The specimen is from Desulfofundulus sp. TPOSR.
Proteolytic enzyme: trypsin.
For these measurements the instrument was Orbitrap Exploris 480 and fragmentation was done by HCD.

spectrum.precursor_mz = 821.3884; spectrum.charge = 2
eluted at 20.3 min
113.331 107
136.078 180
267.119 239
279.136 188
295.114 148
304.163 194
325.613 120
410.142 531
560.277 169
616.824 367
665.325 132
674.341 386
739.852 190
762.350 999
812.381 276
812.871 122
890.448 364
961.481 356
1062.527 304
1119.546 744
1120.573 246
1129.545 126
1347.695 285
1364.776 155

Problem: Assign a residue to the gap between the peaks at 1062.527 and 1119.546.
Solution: Gap of 57.019 observed, consistent with residue mass 57.021 for glycine (G).

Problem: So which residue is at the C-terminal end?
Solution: Arginine, i.e. R.

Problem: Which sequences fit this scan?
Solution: YMDIGTAKPTMEER
Match confidence: 99%

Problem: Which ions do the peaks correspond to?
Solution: 304.163 y2, 762.350 y6, 890.448 y7, 961.481 y8, 1062.527 y9, 1119.546 y10, 560.277 y10++, 616.824 y11++, 674.341 y12++, 739.852 y13++, 295.114 b2, 410.142 b3, 665.325 y12-H2O++, 267.119 a2, 812.381 parent-H2O++, 812.871 parent-NH3++, 136.078 Imm-Y

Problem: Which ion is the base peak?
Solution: The peak at m/z 762.350 belongs to y6, i.e. the last 6 residues (PTMEER), charge 1+.

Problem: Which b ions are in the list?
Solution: b2 and b3.

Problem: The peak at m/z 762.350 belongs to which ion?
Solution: The m/z 762.350 peak is y6, meaning the last 6 residues (PTMEER), charge 1+.